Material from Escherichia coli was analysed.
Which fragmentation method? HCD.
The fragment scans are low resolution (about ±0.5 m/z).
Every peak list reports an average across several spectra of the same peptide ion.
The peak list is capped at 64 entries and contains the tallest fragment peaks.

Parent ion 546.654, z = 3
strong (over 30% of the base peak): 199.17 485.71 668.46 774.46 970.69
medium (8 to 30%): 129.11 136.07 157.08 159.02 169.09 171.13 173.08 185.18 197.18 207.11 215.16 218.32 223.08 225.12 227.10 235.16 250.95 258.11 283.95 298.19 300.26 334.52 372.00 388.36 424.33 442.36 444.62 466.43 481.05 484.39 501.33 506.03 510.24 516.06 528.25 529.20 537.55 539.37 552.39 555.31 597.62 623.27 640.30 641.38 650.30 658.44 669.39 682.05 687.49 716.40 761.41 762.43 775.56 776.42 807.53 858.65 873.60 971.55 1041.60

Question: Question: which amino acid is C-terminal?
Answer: Lysine, written K.

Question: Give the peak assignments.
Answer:
- a2, 199.17
- y2, 218.32
- b3, 298.19
- y4, 388.36
- b5 or y5-NH3, 484.39
- y10++, 485.71
- y5, 501.33
- b7, 668.46
- b7 M+1, 669.39
- y7, 687.49
- y8, 774.46
- y8 M+1, 775.56
- y9, 873.60
- y10, 970.69
- y10 M+1, 971.55
- y11, 1041.60

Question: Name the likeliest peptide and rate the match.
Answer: LLAGELAPVSGEIGLAK [99%]